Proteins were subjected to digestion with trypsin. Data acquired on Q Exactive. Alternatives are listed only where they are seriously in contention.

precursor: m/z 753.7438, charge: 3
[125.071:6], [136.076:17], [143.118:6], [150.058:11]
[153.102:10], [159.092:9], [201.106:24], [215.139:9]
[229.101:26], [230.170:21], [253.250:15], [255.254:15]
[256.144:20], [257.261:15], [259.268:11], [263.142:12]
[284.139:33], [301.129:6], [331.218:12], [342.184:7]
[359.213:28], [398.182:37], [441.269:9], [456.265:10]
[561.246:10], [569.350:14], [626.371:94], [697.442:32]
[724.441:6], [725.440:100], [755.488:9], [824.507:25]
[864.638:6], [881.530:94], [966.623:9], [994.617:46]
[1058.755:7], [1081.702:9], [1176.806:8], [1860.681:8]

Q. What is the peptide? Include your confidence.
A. [+229.1629]-EPIGVVGLITPWNYPMLM
P(correct): 99%
Next best: nothing close

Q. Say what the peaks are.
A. [(725.440, "b5"), (626.371, "b4"), (881.530, "b7"), (994.617, "b8"), (398.182, "int(PWN)"), (284.139, "int(PW)"), (697.442, "a5"), (359.213, "b1"), (229.101, "int(PM)"), (824.507, "b6"), (201.106, "int(PM-CO)"), (230.170, "intact tag"), (256.144, "int(PW-CO)"), (136.076, "immonium Y"), (569.350, "b3"), (331.218, "a1"), (263.142, "y2"), (150.058, "y1"), (561.246, "int(PWNY)"), (456.265, "b2"), (215.139, "int(IT)"), (159.092, "immonium W"), (966.623, "a8"), (342.184, "int(PML)"), (301.129, "int(WN)")]